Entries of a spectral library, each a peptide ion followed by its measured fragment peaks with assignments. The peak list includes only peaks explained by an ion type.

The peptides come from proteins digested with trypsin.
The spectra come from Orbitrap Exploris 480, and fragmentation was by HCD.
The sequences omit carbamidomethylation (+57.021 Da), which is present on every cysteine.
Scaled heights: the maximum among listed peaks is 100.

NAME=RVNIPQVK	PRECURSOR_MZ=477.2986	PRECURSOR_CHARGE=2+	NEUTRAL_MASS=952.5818
ProductMz, I, Annotation
112.0869, 4, immonium R-NH3
129.1021, 43, y1-H2O+
130.0862, 35, y1-NH3+
147.1127, 52, y1+
198.1236, 4, PQ-CO internal
226.1189, 25, PQ internal
228.1709, 4, y2-H2O+
246.1815, 26, y2+
290.6822, 13, b5++
325.1867, 5, NIP internal
354.7115, 3, b6++
357.2127, 3, y3-NH3+
370.2197, 13, b3+
455.3087, 36, a4+
466.2772, 5, b4-NH3+
468.7849, 8, precursor-NH3++
471.2925, 18, y4+
483.3034, 100, b4+
580.3564, 5, b5+
680.4196, 26, a6+
691.3894, 7, b6-NH3+
708.4144, 94, b6+
779.4878, 47, a7+
790.4567, 3, b7-NH3+
807.4833, 22, b7+
Chance of being right: 99%